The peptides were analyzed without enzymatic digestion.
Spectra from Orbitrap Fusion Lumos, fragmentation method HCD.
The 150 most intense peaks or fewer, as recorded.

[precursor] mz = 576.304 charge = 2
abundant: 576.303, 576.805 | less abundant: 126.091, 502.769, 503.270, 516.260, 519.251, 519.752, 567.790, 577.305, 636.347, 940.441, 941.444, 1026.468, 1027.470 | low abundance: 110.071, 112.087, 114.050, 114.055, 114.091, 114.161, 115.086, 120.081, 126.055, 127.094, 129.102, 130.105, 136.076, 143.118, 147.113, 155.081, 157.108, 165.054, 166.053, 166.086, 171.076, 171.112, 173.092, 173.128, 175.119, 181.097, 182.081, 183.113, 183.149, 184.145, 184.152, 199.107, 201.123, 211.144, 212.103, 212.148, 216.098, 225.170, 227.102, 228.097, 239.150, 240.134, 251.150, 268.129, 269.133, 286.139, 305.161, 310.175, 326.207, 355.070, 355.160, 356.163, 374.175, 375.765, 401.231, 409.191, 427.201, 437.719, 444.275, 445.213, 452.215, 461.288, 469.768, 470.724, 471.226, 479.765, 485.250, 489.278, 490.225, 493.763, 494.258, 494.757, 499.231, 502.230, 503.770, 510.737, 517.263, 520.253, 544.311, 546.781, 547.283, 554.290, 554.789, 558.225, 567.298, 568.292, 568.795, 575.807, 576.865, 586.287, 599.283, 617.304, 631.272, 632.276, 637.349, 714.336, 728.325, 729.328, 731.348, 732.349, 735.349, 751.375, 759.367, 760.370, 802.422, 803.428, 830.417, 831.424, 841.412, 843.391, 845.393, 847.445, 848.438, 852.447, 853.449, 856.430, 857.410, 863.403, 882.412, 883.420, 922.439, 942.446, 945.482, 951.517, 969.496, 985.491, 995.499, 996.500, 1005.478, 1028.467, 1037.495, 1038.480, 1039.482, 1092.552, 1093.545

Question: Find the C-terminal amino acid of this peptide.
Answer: Phenylalanine, symbol F.

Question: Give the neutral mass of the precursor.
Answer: 1150.593 Da [(m/z − 1.00728) × 2].

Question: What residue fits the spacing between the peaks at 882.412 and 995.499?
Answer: The residue matching the gap of 113.087 is leucine or isoleucine (L/I), residue mass 113.084.

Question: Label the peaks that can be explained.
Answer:
- 166.086: y1
- 636.347: y5
- 751.375: y6
- 882.412: y7
- 995.499: y8
- 401.231: b3
- 516.260: b4
- 617.304: b5
- 731.348: b6
- 830.417: b7
- 493.763: b8 2+
- 305.161: y2-NH3
- 499.231: b4-NH3
- 969.496: b8-NH3
- 485.250: b8-NH3 2+
- 802.422: a7
- 567.298: p-H2O 2+
- 567.790: p-NH3 2+
- 576.303: p 2+
- 112.087: imm R-NH3
- 120.081: imm F
- 517.263: b4 isotope
- 568.292: p-NH3 2+ isotope
- 568.795: p-NH3 2+ 2nd isotope
- 576.805: p 2+ isotope
- 577.305: p 2+ 2nd isotope
- 637.349: y5 isotope
- 732.349: b6 isotope
- 803.428: a7 isotope
- 831.424: b7 isotope
- 883.420: y7 isotope
- 996.500: y8 isotope

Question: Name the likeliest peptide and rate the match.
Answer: RLMDTNVRF
Confidence: very high, 99%
Probably co-isolated: LPPEQFEKY/2 at m/z 575.79, with y1 182.081, b2 211.144, y2 310.175, y4 586.287, b7 841.412, y6 843.391, y7 940.441, y8 1037.495